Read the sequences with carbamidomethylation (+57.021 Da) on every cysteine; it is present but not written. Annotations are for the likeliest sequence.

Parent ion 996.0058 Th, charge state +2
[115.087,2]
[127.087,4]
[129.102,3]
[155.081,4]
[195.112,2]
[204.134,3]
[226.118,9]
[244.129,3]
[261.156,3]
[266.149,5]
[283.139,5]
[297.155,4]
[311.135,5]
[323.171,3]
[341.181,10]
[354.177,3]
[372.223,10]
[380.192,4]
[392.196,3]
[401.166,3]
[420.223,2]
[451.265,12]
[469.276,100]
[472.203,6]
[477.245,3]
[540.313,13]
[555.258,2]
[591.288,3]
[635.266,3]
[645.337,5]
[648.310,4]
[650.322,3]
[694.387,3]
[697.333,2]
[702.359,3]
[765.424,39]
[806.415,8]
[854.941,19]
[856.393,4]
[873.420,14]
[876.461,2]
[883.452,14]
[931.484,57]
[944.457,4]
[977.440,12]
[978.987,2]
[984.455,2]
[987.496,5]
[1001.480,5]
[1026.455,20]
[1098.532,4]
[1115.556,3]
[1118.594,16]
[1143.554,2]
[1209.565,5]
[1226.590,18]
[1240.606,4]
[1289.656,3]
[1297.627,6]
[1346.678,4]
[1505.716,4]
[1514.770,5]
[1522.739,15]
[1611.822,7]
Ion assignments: y2 204.134, y4 372.223, y5 469.276, y6 540.313, y8 765.424, y11 1118.594, y13 1289.656, y14 1346.678, y16 1514.770, y17 1611.822, y17 2+ 806.415, y18 2+ 854.941, y19 2+ 883.452, b2 226.118, b3 283.139, b4 380.192, b5 477.245, b7 645.337, b8 702.359, b10 873.420, b12 1098.532, b13 1226.590, b16 1522.739, y1-H2O 129.102, y9-NH3 876.461, b10-NH3 856.393, b13-NH3 1209.565, b16-NH3 1505.716, parent-NH3 2+ 987.496, GP-CO internal 127.087, GP internal 155.081, PP internal 195.112, PPA internal 266.149, PQA internal 297.155, PPAG internal 323.171, PQQ internal 354.177, PPPAG internal 420.223, PQQPQA internal 650.322
Sequences that fit:
- PQGPPPAGGNPQQPQAPPAGK, probability 0.99
Mods: none
Theoretical neutral mass: 1990.0021 Da
Precursor mass error: -2.5 ppm
Intensity explained: 67%
Backbone bonds with an ion: 13 of 20
Organism: Homo sapiens
Measured neutral mass: 1989.997 Da

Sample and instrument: This sample is of Homo sapiens origin. Recorded for this sample: material: saliva; clinical group: healthy; fraction: 6. Peptides were generated by digestion with trypsin. Dissociation method: HCD.